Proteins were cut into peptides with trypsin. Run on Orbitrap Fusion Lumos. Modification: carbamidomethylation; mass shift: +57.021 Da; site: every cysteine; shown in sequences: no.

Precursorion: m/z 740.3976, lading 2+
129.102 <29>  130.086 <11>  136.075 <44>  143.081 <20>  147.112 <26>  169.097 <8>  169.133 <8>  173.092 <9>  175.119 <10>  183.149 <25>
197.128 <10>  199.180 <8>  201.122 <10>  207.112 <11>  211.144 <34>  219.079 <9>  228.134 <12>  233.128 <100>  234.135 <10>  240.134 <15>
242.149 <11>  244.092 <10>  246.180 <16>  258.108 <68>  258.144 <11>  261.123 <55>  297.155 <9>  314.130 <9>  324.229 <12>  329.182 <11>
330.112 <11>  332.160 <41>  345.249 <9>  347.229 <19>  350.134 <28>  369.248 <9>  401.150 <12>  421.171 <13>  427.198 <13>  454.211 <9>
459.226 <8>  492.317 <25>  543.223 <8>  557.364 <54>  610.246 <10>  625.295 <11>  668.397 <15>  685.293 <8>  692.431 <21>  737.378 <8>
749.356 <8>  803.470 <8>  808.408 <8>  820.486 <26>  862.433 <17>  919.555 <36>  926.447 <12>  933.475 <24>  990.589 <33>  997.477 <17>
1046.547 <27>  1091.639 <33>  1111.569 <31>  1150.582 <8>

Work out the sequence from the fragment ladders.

The precursor sits at m/z 740.3976 with charge 2+, so the neutral mass is 1478.781 Da.

Beginning at water plus a proton (19.018), read the y ions from the C-terminus:
y1 147.112: +128.094 = K
y2 246.180: +99.068 = V
y3 345.249: +99.069 = V
y4 492.317: +147.068 = F
y6 692.431: +200.114 = perhaps L/I + S, or T + V (order unknown)
y7 820.486: +128.055 = Q
y8 919.555: +99.069 = V
y9 990.589: +71.034 = A
y10 1091.639: +101.050 = T
The whole peptide (MH+) lies 388.15 above the last y ion, matching a gap (residues unknown)

Series: b; read from: N-terminus; start: a proton (1.007):
b2 143.081: +142.074 = a gap consistent with A + A
b3 258.108: +115.027 = D

Joining the ladders at b 258.108 and y 1091.639: 131.05 = M

Combined: [gap 142.074]DMTAVQ[gap 200.114]FVVK. These steps give only the mass of each gap.

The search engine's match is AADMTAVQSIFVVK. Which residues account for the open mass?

Gap 142.074 -> AA (142.074)
Gap 200.114 -> SI (200.116)
Its calculated mass is 1478.780 Da, and the precursor gives 1478.781.

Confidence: firm
Explained peaks: {"y1": 147.112, "y2": 246.180, "y3": 345.249, "y4": 492.317, "y6": 692.431, "y7": 820.486, "y8": 919.555, "y9": 990.589, "y10": 1091.639, "b2": 143.081, "b3": 258.108, "y1-H2O": 129.102, "y1-NH3": 130.086, "y7-NH3": 803.470, "b6-H2O": 543.223, "int. QSI": 329.182}